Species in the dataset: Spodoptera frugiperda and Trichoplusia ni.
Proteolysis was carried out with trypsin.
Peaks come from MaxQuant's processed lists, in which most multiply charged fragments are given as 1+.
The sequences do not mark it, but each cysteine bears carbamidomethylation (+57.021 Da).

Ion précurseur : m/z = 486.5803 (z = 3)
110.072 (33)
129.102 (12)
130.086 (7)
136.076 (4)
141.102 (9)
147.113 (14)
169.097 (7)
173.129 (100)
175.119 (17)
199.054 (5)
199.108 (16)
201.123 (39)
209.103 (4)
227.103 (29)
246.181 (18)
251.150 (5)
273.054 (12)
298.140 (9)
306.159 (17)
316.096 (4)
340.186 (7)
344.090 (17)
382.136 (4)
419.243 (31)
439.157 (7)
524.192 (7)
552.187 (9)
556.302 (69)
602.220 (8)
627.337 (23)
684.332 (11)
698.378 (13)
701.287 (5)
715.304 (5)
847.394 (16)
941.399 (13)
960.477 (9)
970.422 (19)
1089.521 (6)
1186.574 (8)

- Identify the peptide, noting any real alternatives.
  SLAPEIYGHEDVK, confident, 99%

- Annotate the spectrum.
  110.072 is immonium H | 129.102 is y1-H2O | 130.086 is y1-NH3 | 136.076 is immonium Y | 141.102 is internal AP-CO | 147.113 is y1 | 169.097 is internal AP | 173.129 is a2 | 199.108 is internal PE-CO | 201.123 is b2 | 227.103 is internal PE | 246.181 is y2 | 298.140 is internal APE | 340.186 is internal PEI | 382.136 is internal HED | 439.157 is internal GHED | 684.332 is y6 | 847.394 is y7 | 960.477 is y8 | 1089.521 is y9 | 1186.574 is y10